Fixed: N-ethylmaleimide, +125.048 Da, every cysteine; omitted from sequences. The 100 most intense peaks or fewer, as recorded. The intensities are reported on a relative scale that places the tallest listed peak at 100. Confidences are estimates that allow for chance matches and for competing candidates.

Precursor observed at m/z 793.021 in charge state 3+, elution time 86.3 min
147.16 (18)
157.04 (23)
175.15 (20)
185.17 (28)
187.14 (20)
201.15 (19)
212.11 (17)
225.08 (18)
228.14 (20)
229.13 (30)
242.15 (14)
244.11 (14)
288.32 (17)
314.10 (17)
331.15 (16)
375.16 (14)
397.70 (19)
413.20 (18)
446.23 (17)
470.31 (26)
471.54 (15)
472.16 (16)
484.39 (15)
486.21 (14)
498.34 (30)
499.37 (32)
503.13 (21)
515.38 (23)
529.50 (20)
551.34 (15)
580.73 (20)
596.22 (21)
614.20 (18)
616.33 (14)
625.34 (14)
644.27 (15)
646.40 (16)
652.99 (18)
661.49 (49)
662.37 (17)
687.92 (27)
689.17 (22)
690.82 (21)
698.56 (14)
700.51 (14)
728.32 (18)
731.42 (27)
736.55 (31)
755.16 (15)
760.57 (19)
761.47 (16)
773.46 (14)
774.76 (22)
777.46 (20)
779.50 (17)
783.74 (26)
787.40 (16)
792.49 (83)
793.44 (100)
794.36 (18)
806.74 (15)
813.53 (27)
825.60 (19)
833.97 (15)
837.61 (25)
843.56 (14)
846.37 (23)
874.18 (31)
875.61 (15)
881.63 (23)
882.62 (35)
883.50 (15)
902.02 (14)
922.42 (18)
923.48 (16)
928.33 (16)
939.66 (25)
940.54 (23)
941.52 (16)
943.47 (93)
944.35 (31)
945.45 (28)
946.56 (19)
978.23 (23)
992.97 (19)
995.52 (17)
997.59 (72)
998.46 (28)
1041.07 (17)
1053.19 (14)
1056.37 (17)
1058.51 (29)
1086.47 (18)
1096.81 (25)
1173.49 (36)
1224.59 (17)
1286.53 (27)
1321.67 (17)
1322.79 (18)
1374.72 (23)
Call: VQTDAFVSNELDDPDDLQCK (high, 99%)
Mods: only the fixed ones
Elemental formula: C100H153N25O40S
Theoretical neutral mass: 2376.0427 Da
Intensity explained: 19%
Precursor neutral mass: 2376.041 Da
Order not fixed by the main ion series: V1-Q2, T3-A5, F6-E10
Ions assigned: 147.16 = y1+; 375.16 = y2+; 503.13 = y3+; 616.33 = y4+; 731.42 = y5+; 846.37 = y6+; 943.47 = y7+; 1058.51 = y8+; 1173.49 = y9+; 1286.53 = y10+; 228.14 = b2+; 515.38 = b5+; 881.63 = b16++; 486.21 = y3-NH3+; 787.40 = prec-H2O+++; 944.35 = y7+ M+1

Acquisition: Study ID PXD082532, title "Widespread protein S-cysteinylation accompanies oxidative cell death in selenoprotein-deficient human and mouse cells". The study's record names Homo sapiens and Mus musculus. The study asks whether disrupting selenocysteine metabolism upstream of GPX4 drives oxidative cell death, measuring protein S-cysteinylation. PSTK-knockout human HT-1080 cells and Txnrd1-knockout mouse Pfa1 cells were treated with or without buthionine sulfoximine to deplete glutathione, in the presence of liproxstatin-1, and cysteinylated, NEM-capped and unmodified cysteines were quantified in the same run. enzyme=trypsin. How were the spectra acquired? On Orbitrap Fusion Lumos, using HCD. Fragment m/z values are accurate only to about 0.5.